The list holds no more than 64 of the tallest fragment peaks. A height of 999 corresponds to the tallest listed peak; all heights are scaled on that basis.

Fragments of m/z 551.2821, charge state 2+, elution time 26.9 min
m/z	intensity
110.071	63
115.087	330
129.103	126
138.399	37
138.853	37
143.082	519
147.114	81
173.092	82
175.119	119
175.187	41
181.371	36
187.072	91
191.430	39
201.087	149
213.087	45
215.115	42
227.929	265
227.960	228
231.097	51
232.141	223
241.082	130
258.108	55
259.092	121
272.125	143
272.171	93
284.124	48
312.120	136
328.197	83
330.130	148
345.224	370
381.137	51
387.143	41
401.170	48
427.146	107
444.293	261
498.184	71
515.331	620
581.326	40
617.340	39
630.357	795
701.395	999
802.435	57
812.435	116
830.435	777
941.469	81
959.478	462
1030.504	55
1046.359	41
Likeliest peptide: AAEEADAVLGR (high, 99%)
Modifications: none
Elemental formula: C45H76N14O18
Explained intensity: 80%
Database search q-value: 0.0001
Protein match: Thioredoxin domain-containing protein 15 (Txndc15, G5BQ20)
Protein positions: 63-73
Protein's organism: Heterocephalus glaber
Neutral mass: 1100.550 Da
Stretches of unproven order: none
Matched peaks: 175.12 = y(1), 232.14 = y(2), 345.22 = y(3), 444.29 = y(4), 515.33 = y(5), 630.36 = y(6), 701.40 = y(7), 830.44 = y(8), 959.48 = y(9), 143.08 = b(2), 272.13 = b(3), 401.17 = b(4), 215.12 = y(2)-NH3, 328.20 = y(3)-NH3, 941.47 = y(9)-H2O, 115.09 = a(2), 173.09 = internal AE-CO, 187.07 = internal AD, 201.09 = internal AE, 231.10 = internal EE-CO, 241.08 = internal EE-H2O, 258.11 = internal ADA, 259.09 = internal EE, 312.12 = internal AEE-H2O, 330.13 = internal AEE

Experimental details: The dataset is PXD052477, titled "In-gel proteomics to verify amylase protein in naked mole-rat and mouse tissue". The study covers Mus musculus and Heterocephalus glaber. Tissue homogenized in RIPA, SDS-PAGE, gel bands (22-65 kDa) excised, reduced, alkylated, trypsin digested, StageTip cleanup; nanoLC C18 on Orbitrap Exploris 480 with FAIMS (-40/-60 V), DDA top 12. Sample conditions: extract: in-gel tryptic digest. Protease for the digest: trypsin. The instrument in this experiment was Orbitrap Exploris 480; ions were fragmented by HCD.